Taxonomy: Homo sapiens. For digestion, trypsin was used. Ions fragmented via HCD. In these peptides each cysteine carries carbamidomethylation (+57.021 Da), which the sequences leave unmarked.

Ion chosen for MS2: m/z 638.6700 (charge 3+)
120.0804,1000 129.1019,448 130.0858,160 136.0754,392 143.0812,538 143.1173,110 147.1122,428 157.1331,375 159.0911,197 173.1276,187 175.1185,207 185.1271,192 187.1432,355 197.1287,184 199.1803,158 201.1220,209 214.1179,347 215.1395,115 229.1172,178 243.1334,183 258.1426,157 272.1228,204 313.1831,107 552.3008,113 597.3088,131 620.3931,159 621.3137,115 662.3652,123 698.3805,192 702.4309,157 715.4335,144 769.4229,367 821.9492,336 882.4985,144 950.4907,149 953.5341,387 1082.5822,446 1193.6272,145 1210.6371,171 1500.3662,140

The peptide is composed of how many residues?
17 residues.

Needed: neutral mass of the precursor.
It comes to 1912.988 Da, via (m/z − 1.00728) × 3.

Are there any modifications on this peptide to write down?
Yes, it has carbamylation on the N-terminus.

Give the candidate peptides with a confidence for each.
(carb)-VEFATLQEALAHALTEK (prob. 0.99)

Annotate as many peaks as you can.
120.0804  imm F
129.1019  y1-H2O
130.0858  y1-NH3
143.0812  b1
147.1122  y1
157.1331  int. AL-CO
185.1271  int. AL
187.1432  int. TL-CO
197.1287  int. TL-H2O
215.1395  int. TL
258.1426  y2-H2O
272.1228  b2
597.3088  y11-NH3²⁺
662.3652  y12²⁺
698.3805  y6
769.4229  y7
821.9492  y15²⁺
882.4985  y8
953.5341  y9
1082.5822  y10
1210.6371  y11

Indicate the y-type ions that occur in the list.
y1, y6, y7, y8, y9, y10, y11, y12 and y15.

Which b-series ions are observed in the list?
b1 and b2.